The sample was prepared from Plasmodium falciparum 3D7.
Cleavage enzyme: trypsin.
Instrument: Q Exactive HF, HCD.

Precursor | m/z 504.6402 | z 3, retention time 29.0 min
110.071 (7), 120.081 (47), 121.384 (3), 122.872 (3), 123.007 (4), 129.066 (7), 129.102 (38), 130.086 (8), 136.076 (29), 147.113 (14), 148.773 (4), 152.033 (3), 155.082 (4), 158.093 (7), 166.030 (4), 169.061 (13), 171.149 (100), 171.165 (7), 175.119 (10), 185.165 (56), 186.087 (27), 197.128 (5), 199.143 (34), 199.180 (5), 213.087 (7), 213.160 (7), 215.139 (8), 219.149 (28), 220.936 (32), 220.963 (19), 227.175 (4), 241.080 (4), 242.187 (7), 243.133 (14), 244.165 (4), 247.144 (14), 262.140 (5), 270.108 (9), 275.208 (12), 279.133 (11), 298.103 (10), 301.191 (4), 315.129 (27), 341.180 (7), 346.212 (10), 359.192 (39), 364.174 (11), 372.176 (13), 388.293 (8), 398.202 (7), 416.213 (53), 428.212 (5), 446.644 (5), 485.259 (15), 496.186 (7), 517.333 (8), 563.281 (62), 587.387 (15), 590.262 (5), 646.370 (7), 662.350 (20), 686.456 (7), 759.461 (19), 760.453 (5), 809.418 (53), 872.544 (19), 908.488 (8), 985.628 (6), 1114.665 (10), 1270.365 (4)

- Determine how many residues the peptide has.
  The peptide is 13 residues long.

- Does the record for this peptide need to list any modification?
  Nope.

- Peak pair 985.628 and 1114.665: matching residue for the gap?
  The spacing of 129.037 matches glutamate (E), whose residue mass is 129.043.

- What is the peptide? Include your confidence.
  VIGQEIIIEEIKK, 99%

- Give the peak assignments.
  129.102 y1-H2O; 130.086 y1-NH3; 147.113 y1; 185.165 a2; 213.160 b2; 242.187 a3; 275.208 y2; 388.293 y3; 517.333 y4; 646.370 y5; 759.461 y6; 872.544 y7; 985.628 y8; 1114.665 y9

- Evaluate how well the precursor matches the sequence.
  That is an error of +1.1 ppm, since the calculated m/z is 504.6396.

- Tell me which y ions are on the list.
  y1, y2, y3, y4, y5, y6, y7, y8 and y9.